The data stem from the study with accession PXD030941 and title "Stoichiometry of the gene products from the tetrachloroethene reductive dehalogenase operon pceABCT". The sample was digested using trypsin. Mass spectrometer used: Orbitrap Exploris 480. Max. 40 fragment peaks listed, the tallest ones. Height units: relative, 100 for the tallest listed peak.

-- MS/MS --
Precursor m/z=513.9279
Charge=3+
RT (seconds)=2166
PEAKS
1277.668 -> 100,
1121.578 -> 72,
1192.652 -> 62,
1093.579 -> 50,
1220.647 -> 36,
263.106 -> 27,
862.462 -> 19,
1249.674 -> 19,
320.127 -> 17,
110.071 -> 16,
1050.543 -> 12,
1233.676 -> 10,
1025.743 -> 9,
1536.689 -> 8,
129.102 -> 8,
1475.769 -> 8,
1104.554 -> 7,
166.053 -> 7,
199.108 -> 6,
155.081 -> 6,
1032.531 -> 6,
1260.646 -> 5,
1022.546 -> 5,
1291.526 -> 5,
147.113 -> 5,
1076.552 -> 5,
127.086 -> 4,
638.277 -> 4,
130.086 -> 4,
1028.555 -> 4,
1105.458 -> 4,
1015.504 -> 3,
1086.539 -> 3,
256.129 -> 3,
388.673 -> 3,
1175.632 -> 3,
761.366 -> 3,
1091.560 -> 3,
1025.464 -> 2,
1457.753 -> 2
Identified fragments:
ion	m/z
y(1) +M[Oxidation]	166.05
y(2) +P	263.11
y(3) +G	320.13
b(7)	862.46
b(9) +TS	1050.54
b(10) +A	1121.58
b(11) +V	1220.65
b(12) +G	1277.67
y(2)-CH4SO	199.11
y(3)-CH4SO	256.13
b(2)-NH3(2+)	127.09
b(9)-H2O	1032.53
b(10)-NH3	1104.55
b(12)-NH3	1260.65
a(9)	1022.55
a(10)	1093.58
a(11)	1192.65
a(12)	1249.67
int GP	155.08
Imm-H	110.07
Candidate sequences:
- RIHRPSDTSAVGPM[Oxidation] [highly likely, 90%]
Molecular formula: C63H106N22O21S
Theoretical neutral mass: 1538.7624 Da
Precursor mass error: -0.3 ppm
Explained intensity: 84%
Backbone bonds with an ion: 6 of 13
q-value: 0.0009
Stretches of unproven order: R1-D7, T8-S9